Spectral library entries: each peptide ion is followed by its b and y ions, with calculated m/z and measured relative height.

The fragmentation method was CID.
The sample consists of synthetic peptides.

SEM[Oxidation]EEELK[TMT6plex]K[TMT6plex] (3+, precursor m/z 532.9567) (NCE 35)
188.6415	3	y1²⁺
217.0819	6	b2
364.1173	6	b3
367.2704	100	y2²⁺
376.2757	72	y1
423.8125	68	y3²⁺
488.3338	74	y4²⁺
493.1599	9	b4
552.8551	37	y5²⁺
611.2972	78	b8²⁺
617.3764	74	y6²⁺
622.2025	11	b5
690.8941	78	y7²⁺
733.5336	5	y2
751.2451	11	b6
846.6177	5	y3
864.3292	12	b7

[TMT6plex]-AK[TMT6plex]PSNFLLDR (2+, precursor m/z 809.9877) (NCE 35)
290.1459	2	y2
301.2073	5	b1
403.2299	2	y3
478.8001	12	b5²⁺
516.3140	3	y4
552.3343	28	b6²⁺
608.8763	47	b7²⁺
658.4652	49	b2
659.8876	21	y9²⁺
663.3824	7	y5
665.4184	25	b8²⁺
722.9318	100	b9²⁺
755.5180	1	b3
777.4254	4	y6
842.5500	2	b4
864.4574	3	y7
956.5930	9	b5
961.5101	66	y8
1103.6614	6	b6
1216.7454	9	b7
1318.7681	9	y9
1329.8295	6	b8
1444.8564	81	b9

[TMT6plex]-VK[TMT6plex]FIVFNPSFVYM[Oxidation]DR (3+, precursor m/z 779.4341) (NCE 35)
343.7519	5	b2²⁺
417.2861	26	b3²⁺
473.8281	68	b4²⁺
515.7368	11	y8²⁺
523.3624	53	b5²⁺
596.8965	58	b6²⁺
600.2446	11	y4
653.9180	100	b7²⁺
699.3130	11	y5
702.4444	5	b8²⁺
745.9604	16	b9²⁺
752.3687	68	y12²⁺
819.4946	5	b10²⁺
846.3815	11	y6
869.0288	26	b11²⁺
933.4135	5	y7
1004.5318	5	y14²⁺
1030.4662	47	y8
1045.7174	11	b5
1081.5917	21	b14²⁺
1144.5092	11	y9
1192.7858	5	b6
1291.5776	11	y10
1306.8287	11	b7
1390.6460	11	y11

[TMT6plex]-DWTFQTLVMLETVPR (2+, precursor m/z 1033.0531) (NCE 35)
345.1971	53	b1
371.2401	6	y3
472.2878	49	y4
529.3074	1	y9²⁺
531.2765	43	b2
601.3304	20	y5
632.3242	60	b3
714.4145	29	y6
717.3947	2	y12²⁺
767.9185	2	y13²⁺
779.3926	51	b4
845.4550	93	y7
860.9582	4	y14²⁺
907.4511	83	b5
944.5234	80	y8
1008.4988	49	b6
1057.6074	52	y9
1121.5829	62	b7
1158.6552	93	y10
1220.6512	100	b8
1286.7137	70	y11
1351.6918	45	b9
1433.7821	87	y12
1464.7759	21	b10
1534.8298	65	y13
1593.8185	27	b11
1694.8661	5	b12
1720.9091	61	y14
1890.9873	8	b14

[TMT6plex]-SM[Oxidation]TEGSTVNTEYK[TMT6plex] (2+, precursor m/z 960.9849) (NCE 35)
317.2022	12	b1
376.2757	34	y1
464.2376	10	b2
539.3391	98	y2
565.2853	5	b3
668.3817	24	y3
694.3279	44	b4
751.3494	12	b5
769.4293	49	y4
838.3814	15	b6
883.4723	83	y5
939.4291	46	b7
982.5406	32	y6
1038.4974	24	b8
1083.5884	37	y7
1152.5404	22	b9
1170.6204	17	y8
1227.6418	100	y9
1253.5881	10	b10
1356.6844	22	y10
1382.6307	34	b11
1457.7322	20	y11
1545.6940	17	b12
1604.7676	7	y12

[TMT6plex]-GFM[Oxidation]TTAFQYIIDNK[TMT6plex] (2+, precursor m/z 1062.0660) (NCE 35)
376.2757	11	y1
434.2601	9	b2
490.3187	100	y2
581.2955	3	b3
605.3456	27	y3
682.3431	5	b4
718.4297	29	y4
721.3981	2	y10²⁺
771.9219	4	y11²⁺
783.3909	7	b5
831.5137	20	y5
854.4280	13	b6
918.9738	1	y13²⁺
994.5771	27	y6
1001.4964	13	b7
1122.6356	14	y7
1129.5549	14	b8
1269.7041	25	y8
1292.6183	9	b9
1340.7412	17	y9
1405.7024	14	b10
1441.7888	12	y10
1518.7864	8	b11
1542.8365	7	y11
1633.8134	30	b12
1689.8719	2	y12
1747.8563	3	b13

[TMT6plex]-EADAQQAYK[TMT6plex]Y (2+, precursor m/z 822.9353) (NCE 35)
359.2128	17	b1
430.2499	10	b2
539.3391	22	y2
545.2769	100	b3
616.3140	12	b4
702.4024	26	y3
732.3984	72	b9²⁺
744.3726	25	b5
773.4395	25	y4
872.4312	21	b6
901.4981	17	y5
943.4683	24	b7
1029.5566	13	y6
1100.5938	91	y7
1106.5316	18	b8
1215.6207	12	y8
1286.6578	18	y9

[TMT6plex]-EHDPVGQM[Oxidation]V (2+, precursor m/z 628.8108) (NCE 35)
265.1216	14	y2
354.6794	2	b4²⁺
359.2128	2	b1
393.1802	2	y3
404.2136	7	b5²⁺
432.7243	8	b6²⁺
450.2017	9	y4
496.2717	47	b2
549.2701	1	y5
570.2713	100	b8²⁺
611.2986	56	b3
646.3229	27	y6
708.3514	2	b4
761.3498	7	y7
807.4199	56	b5
864.4413	12	b6
898.4088	1	y8
992.4999	23	b7

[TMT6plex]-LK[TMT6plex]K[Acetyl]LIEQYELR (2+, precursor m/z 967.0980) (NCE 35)
288.2030	14	y2
343.2543	6	b1
417.2456	4	y3
532.2928	1	y8²⁺
548.8965	20	b5²⁺
580.3090	7	y4
613.4178	22	b6²⁺
677.4471	38	b7²⁺
700.5121	27	b2
708.3675	51	y5
758.9788	37	b8²⁺
795.9745	39	y10²⁺
823.5001	100	b9²⁺
837.4101	27	y6
870.6177	45	b3
880.0421	31	b10²⁺
950.4942	28	y7
983.7018	36	b4
1063.5782	31	y8
1096.7858	41	b5
1225.8284	72	b6
1233.6837	36	y9
1353.8870	20	b7
1516.9503	13	b8
1590.9417	18	y10
1645.9929	44	b9
1759.0770	25	b10

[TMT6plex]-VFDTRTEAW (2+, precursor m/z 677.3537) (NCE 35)
276.1343	1	y2
329.2386	5	b1
424.7450	2	b5²⁺
475.2689	1	b6²⁺
476.3070	3	b2
539.7902	11	b7²⁺
575.3087	12	b8²⁺
591.3340	100	b3
662.3256	1	y5
763.3734	97	y6
878.4003	2	y7
1025.4686	7	y8

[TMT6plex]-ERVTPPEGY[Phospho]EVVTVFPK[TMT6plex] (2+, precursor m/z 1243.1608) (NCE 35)
359.2128	2	b1
376.2757	15	y1
473.3285	100	y2
515.3139	12	b2
574.3499	1	y8²⁺
614.3823	9	b3
620.3969	68	y3
715.4300	57	b4
719.4653	13	y4
734.3395	5	b10²⁺
783.8738	4	b11²⁺
812.4828	3	b5
820.5130	33	y5
833.4080	7	b12²⁺
883.9318	3	b13²⁺
885.9495	3	y13²⁺
909.5355	3	b6
919.5814	14	y6
933.4660	3	b14²⁺
936.4733	2	y14²⁺
986.0075	2	y15²⁺
1007.0002	7	b15²⁺
1018.6498	10	y7
1038.5781	49	b7
1055.5266	6	b16²⁺
1064.0581	14	y16²⁺
1095.5996	8	b8
1147.6924	7	y8
1338.6293	2	b9
1390.7220	2	y9
1447.7435	29	y10
1467.6719	11	b10
1566.7402	12	b11
1665.8087	29	b12
1673.8389	15	y12
1766.8563	3	b13
1770.8917	55	y13
1865.9248	27	b14
1871.9393	7	y14
1971.0078	2	y15